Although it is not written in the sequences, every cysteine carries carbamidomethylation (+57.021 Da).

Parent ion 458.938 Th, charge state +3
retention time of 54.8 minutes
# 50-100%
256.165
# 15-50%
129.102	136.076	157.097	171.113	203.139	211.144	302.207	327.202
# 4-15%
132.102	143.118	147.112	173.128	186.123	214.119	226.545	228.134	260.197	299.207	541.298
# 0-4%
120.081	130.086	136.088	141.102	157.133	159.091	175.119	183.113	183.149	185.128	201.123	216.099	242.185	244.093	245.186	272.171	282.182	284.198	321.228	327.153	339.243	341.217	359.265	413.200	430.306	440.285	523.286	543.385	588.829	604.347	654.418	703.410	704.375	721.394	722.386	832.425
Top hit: KPISDYQLAVLK
ID confidence: strong
Explained intensity: 17%; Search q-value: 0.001; From protein: Diguanylate cyclase (CBS1_03215, A0ABX5QQU9); Position in protein: 596-607; Observed mass: 1373.792 Da; Residues whose order the peaks leave open: K1-I3, S4-D5, Y6-Q7
Explained peaks:
ion	m/z
y1-H2O	129.10
Y immonium	136.08
b5	541.30
y1	147.11
y2	260.20
y5	543.39
y4	430.31
y1-NH3	130.09
b7	832.43
y6-NH3	654.42
y3	359.27
b3	339.24
y2-H2O	242.19
b5-H2O	523.29
b3-H2O	321.23

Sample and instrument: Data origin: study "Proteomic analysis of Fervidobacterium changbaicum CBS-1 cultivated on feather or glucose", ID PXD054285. Biological source: Fervidobacterium changbaicum. Bead-beating protein extraction, short SDS-PAGE migration, single band excision, cysteine alkylation, trypsin digestion; Exploris 480 data-dependent acquisition, label-free spectral counting. The sample: strain: CBS-1; genome: CP026721. The digest was prepared with trypsin. The measurements were made on Orbitrap Exploris 480.